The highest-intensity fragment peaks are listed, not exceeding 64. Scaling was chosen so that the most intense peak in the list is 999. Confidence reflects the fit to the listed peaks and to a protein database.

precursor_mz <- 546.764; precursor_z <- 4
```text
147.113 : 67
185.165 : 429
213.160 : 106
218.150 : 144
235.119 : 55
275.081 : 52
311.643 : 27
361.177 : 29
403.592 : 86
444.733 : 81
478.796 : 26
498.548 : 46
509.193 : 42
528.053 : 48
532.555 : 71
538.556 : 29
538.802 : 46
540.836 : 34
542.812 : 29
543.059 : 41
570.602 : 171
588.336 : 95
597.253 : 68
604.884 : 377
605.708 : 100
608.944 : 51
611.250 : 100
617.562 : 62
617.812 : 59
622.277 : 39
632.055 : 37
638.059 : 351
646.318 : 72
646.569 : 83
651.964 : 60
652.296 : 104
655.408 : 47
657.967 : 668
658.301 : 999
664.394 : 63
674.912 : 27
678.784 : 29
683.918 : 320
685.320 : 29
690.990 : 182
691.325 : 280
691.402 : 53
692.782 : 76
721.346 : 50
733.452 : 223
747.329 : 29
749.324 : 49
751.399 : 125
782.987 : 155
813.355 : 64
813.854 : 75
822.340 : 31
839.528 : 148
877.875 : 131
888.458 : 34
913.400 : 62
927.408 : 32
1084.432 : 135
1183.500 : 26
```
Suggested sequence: LVFDDRNYSADHYLQEAK, very high, 99%
Mods: none
Chemical formula: C97H142N26O32
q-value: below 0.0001
Organism: Homo sapiens
Measured neutral mass: 2183.027 Da
Order not shown by the fragments: D4-D11, Q15-E16
Ion assignments: 147.113 (y_1) | 218.150 (y_2) | 588.336 (y_5) | 751.399 (y_6) | 888.458 (y_7) | 444.733 (y_7 2+) | 608.944 (y_15 3+) | 657.967 (y_16 3+) | 690.990 (y_17 3+) | 213.160 (b_2) | 570.602 (b_14 3+) | 185.165 (a_2) | 658.301 (y_16 3+ 13C) | 691.325 (y_17 3+ 13C)

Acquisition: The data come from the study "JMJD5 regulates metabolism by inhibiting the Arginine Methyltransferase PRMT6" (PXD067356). Organisms in this study: Homo sapiens and Mus musculus. Sample conditions: genotype: JMJD5 catalytically dead mutant. Proteolytic enzyme: trypsin. Acquisition: HCD on Orbitrap Fusion Lumos.